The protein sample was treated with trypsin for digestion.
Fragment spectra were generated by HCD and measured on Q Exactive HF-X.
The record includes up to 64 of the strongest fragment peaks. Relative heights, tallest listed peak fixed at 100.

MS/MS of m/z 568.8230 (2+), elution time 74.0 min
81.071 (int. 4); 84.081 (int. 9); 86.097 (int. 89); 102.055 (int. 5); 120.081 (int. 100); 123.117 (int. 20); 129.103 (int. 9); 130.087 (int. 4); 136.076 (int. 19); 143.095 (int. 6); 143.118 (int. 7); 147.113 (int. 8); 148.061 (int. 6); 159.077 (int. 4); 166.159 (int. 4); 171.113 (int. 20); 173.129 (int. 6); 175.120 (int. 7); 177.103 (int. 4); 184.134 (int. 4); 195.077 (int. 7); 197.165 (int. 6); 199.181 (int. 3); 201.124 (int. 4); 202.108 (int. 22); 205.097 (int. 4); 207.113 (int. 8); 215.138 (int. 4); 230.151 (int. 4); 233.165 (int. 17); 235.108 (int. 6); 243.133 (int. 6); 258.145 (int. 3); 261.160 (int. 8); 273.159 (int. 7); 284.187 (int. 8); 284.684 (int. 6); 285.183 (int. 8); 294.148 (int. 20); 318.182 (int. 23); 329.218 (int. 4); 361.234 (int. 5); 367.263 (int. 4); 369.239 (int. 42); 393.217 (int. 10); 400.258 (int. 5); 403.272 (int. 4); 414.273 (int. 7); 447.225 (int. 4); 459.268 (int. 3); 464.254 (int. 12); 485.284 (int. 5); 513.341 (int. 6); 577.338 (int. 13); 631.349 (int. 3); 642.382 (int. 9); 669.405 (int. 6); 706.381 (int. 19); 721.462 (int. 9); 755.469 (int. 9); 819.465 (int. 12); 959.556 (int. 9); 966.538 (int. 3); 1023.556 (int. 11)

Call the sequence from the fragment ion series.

The neutral mass calculated from the precursor m/z 568.8230 and charge 2+ is 1135.631 Da.

In the y series, reading runs from the C-terminus and begins at water plus a proton (19.018):
y1 147.113: +128.095 = K
y2 294.148: +147.035 = M(+15.99)
y3 393.217: +99.069 = V
y4 464.254: +71.037 = A
y5 577.338: +113.084 = L/I
y6 706.381: +129.043 = E
y7 819.465: +113.084 = L/I
y8 966.538: +147.073 = F
y9 1023.556: +57.018 = G
End of the y ladder to MH+: 113.08 = L/I

Stepping through the b ions from the N-terminus, beginning from a proton (1.007):
b2 171.113: +170.106 = a mass that would fit A + V, or G + L/I
b3 318.182: +147.069 = F

Match: IGFLELAVM(+15.99)K, calculated mass 1135.631 Da. The ladders do not distinguish L from I.

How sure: 0.99
Fragment matches:
m/z 84.081: imm. K-NH3
m/z 86.097: imm. L/I
m/z 102.055: imm. E
m/z 120.081: imm. F
m/z 129.103: y1-H2O
m/z 130.087: y1-NH3
m/z 143.118: a2
m/z 147.113: y1
m/z 171.113: b2
m/z 177.103: int. GF-CO
m/z 205.097: int. GF
m/z 215.138: int. LE-CO
m/z 230.151: y2-CH4SO
m/z 233.165: int. FL-CO
m/z 243.133: int. LE
m/z 261.160: int. FL
m/z 294.148: y2
m/z 318.182: b3
m/z 329.218: y3-CH4SO
m/z 393.217: y3
m/z 400.258: y4-CH4SO
m/z 447.225: y4-NH3
m/z 464.254: y4
m/z 513.341: y5-CH4SO
m/z 577.338: y5
m/z 642.382: y6-CH4SO
m/z 706.381: y6
m/z 755.469: y7-CH4SO
m/z 819.465: y7
m/z 959.556: y9-CH4SO
m/z 966.538: y8
m/z 1023.556: y9